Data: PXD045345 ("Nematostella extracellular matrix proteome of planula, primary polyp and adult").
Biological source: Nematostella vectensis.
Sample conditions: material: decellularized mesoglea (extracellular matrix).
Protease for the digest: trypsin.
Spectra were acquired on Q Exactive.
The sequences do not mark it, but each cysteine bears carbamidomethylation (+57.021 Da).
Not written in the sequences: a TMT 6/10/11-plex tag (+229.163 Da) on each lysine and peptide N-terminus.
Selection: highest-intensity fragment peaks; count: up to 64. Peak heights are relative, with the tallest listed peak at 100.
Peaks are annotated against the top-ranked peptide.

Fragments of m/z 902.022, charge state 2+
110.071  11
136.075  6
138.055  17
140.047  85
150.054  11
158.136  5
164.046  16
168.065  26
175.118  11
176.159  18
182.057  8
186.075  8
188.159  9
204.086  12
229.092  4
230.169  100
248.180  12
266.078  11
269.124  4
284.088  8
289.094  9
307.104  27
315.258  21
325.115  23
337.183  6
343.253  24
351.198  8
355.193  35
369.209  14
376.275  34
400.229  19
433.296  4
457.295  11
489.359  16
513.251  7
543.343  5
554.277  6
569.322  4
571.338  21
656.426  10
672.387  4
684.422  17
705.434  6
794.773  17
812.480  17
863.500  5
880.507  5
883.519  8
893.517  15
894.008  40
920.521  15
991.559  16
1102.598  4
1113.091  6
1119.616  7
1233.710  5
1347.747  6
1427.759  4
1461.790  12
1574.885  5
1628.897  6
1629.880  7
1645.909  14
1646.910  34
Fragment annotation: {"376.275": "y1+", "489.359": "y2+", "705.434": "y4+", "863.500": "y6+", "920.521": "y7+", "991.559": "y8+", "1119.616": "y9+", "343.253": "b1+", "457.295": "b2+", "571.338": "b3+", "684.422": "b4+", "812.480": "b5+", "883.519": "b6+", "1427.759": "b12+", "1102.598": "y9-NH3+", "315.258": "a1+", "543.343": "a3+", "656.426": "a4+", "230.169": "tag ion"}
Top candidate: INNLQAGGTSELK (0.99)
PTMs: only the fixed ones; Calculated monoisotopic mass: 1802.0304 Da; Bonds covered: 10 of 12; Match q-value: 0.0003; Precursor neutral mass: 1802.029 Da; Order taken from the database: G8-T9, S10-E11